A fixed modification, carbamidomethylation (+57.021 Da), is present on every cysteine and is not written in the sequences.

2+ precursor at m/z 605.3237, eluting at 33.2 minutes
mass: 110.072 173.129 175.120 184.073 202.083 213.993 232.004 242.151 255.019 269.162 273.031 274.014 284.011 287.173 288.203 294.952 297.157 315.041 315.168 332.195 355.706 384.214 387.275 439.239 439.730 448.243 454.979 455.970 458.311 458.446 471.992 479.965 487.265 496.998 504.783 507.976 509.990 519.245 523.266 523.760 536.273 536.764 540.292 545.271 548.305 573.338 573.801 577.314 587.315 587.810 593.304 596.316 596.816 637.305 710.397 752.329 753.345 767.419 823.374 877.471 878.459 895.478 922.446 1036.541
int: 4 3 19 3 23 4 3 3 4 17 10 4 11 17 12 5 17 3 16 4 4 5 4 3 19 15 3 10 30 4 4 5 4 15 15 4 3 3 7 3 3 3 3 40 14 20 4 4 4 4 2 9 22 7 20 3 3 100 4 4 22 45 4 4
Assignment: GGSLQGHDAVLR
Probability correct: 0.99
Other contenders: none found
Modified residues: none
Molecular formula: C50H84N18O17
Calculated monoisotopic mass: 1208.6262 Da
Matched intensity: 67%
Bonds covered: 10 of 11
Protein: Neuroguidin (NGDN, Q8NEJ9)
Peaks accounted for:
ion	m/z
y1+	175.120
y2+	288.203
y3+	387.275
y4+	458.311
y5+	573.338
y6+	710.397
y6++	355.706
y7+	767.419
y7++	384.214
y8+	895.478
y8++	448.243
y9++	504.783
y10++	548.305
b3+	202.083
b4+	315.168
b7+	637.305
b8+	752.329
b9+	823.374
b10+	922.446
y8-H2O+	877.471
y8-NH3+	878.459
y8-H2O++	439.239
y8-NH3++	439.730
b3-H2O+	184.073
b4-H2O+	297.157
a4+	287.173
parent-H2O++	596.316
LQ internal	242.151
H immonium	110.072

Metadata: The sample was prepared from Homo sapiens. Fragment ions were generated by HCD.